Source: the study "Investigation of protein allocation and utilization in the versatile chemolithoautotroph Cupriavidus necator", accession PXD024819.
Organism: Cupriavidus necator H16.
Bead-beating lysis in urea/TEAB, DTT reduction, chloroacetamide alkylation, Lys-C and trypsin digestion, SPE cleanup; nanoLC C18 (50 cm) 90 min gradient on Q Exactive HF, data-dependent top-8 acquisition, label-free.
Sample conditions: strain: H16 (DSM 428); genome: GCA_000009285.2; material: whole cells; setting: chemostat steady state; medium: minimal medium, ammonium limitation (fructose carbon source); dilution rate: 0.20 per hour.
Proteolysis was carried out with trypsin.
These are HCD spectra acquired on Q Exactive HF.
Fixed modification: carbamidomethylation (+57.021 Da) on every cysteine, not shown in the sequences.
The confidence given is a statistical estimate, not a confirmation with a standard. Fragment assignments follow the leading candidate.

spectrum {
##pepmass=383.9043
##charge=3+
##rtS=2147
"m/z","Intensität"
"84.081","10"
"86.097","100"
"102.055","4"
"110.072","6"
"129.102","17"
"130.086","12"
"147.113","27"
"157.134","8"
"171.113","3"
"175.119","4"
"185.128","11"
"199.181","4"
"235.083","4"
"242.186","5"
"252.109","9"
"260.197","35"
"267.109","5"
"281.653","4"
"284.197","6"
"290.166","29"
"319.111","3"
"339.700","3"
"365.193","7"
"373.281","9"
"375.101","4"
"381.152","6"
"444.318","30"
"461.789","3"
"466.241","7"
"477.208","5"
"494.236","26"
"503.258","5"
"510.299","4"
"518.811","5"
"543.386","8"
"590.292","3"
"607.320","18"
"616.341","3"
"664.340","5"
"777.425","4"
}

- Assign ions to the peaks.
  immonium L/I at 86.097, y2 at 260.197, y4 at 444.318, y1 at 147.113, b4 at 494.236, b5 at 607.320, y1-H2O at 129.102, y1-NH3 at 130.086, int(AI) at 185.128, immonium K-NH3 at 84.081, int(NH) at 252.109, y3 at 373.281, y5 at 543.386, int(AI-CO) at 157.134, b3 at 365.193, a4 at 466.241, int(IVA) at 284.197, immonium H at 110.072, int(NHE) at 381.152, y9++ at 518.811, b4-NH3 at 477.208, int(HE) at 267.109, y2-H2O at 242.186, immonium E at 102.055, b7 at 777.425, y9-NH3++ at 510.299, b5-NH3 at 590.292, int(VA) at 171.113, y8++ at 461.789

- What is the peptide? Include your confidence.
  {"LNHEIVAILK": "almost certain"}

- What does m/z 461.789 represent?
  Identity of m/z 461.789: y8++ - the last 8 residues (HEIVAILK), charge 2+.